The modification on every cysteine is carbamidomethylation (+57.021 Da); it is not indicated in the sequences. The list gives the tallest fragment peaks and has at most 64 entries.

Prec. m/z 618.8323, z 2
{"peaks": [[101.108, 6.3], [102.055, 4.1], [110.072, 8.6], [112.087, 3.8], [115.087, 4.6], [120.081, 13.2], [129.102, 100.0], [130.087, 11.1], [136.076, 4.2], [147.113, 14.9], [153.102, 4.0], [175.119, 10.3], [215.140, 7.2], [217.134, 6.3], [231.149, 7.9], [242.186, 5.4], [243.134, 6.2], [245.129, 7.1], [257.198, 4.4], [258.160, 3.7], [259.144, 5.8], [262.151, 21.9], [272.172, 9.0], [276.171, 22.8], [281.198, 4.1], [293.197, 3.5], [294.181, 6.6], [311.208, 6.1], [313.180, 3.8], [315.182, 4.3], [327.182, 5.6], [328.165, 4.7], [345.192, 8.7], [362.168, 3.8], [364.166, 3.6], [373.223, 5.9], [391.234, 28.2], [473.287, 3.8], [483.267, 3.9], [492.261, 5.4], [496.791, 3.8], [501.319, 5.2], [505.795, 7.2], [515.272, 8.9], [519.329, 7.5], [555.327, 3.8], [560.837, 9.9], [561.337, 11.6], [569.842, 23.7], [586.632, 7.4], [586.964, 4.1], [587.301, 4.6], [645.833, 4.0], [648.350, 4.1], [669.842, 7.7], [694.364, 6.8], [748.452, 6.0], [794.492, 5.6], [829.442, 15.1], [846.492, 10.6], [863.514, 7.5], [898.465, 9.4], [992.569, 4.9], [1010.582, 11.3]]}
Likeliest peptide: KFS(+79.97)FKKPFK (99%)
Mods: phosphorylation on S3 | Elemental formula: C59H90N13O14P | Calculated mass: 1235.6468 Da | Intensity explained: 54% | Cleavages seen: 6 of 8 | Protein match: MARCKS-related protein (MARCKSL1, P49006) | Residues: 91-99 | Taxon: Homo sapiens | Order not fixed by the main ion series: K1-F2, F4-K5
Peak labels: {"y1-H2O": 129.10, "y3": 391.23, "p-H3PO4^2+": 569.84, "b2": 276.17, "y1": 147.11, "immonium F": 120.08, "y8-H3PO4": 1010.58, "y1-NH3": 130.09, "b3-H3PO4": 345.19, "y4": 519.33, "y7-H3PO4": 863.51, "y8-H3PO4^2+": 505.80, "y2": 294.18, "a1": 101.11, "b6-H3PO4": 748.45, "y3-H2O": 373.22, "b2-NH3": 259.14, "y6": 794.49, "b4-H3PO4": 492.26, "y4-H2O": 501.32, "b8-H3PO4": 992.57, "b8-H3PO4^2+": 496.79, "b2-H2O": 258.16}

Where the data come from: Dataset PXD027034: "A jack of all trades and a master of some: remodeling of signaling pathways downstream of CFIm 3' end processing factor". The sample was taken from Homo sapiens. Sample details: material: cultured cells (cell line). Measurements were performed with Q Exactive HF as the instrument.